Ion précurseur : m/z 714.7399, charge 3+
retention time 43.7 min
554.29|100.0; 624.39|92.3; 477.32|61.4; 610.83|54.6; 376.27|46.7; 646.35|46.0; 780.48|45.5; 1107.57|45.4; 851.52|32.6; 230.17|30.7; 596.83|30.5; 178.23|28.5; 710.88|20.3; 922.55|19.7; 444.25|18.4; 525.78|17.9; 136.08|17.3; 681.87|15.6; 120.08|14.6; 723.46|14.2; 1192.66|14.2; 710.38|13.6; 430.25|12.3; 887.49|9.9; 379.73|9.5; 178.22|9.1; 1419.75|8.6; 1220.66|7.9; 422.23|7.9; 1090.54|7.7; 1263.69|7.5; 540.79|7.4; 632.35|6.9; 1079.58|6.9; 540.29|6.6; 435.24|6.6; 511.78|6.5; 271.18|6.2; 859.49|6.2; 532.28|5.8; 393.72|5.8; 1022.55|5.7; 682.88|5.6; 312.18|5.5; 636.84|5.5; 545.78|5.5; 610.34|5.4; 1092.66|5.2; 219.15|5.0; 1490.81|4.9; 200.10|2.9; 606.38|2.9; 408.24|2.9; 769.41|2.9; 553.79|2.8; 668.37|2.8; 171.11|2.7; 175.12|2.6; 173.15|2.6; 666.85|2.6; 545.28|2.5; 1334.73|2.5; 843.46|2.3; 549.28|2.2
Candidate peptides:
1. (+229.16)-RANNTTYGLAAGVFTK(+229.16) | confident
Chemical formula: C90[13C]8H158N24[15N]2O27
Bond coverage: 12 of 15
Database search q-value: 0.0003
Source protein: Aldehyde dehydrogenase 1A1 (Aldh1a1, P51647)
Location: 420-435
Organism: Rattus norvegicus
Precursor neutral mass: 2141.198 Da
Residues whose order the peaks leave open: R1-A2, N3-T5
Interpreted peaks: 376.27 y1+ +K(+229.16), 477.32 y2+ +T, 624.39 y3+ +F, 723.46 y4+ +V, 780.48 y5+ +G, 851.52 y6+ +A, 922.55 y7+ +A, 1092.66 y9+ +GL, 843.46 y14++, 393.72 b5++, 887.49 b6+ +T, 444.25 b6++, 525.78 b7++ +Y, 1107.57 b8+ +G, 554.29 b8++, 1220.66 b9+ +L, 610.83 b9++, 646.35 b10++ +A, 681.87 b11++ +A, 1419.75 b12+ +G, 710.38 b12++, 606.38 y3-H2O+, 668.37 b4-NH3+, 769.41 b5-NH3+, 435.24 b6-H2O++, 1090.54 b8-NH3+, 545.28 b8-H2O++, 545.78 b8-NH3++, 859.49 a6+, 1079.58 a8+, 1192.66 a9+, 171.11 internal GL, 200.10 internal AAG, 120.08 immonium F, 136.08 immonium Y, 230.17 cleaved tag, 710.88 b12++ iso1

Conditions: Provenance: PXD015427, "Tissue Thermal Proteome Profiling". The specimen is from Rattus norvegicus. Protease: trypsin. Instrument: Q Exactive (fragmentation by HCD).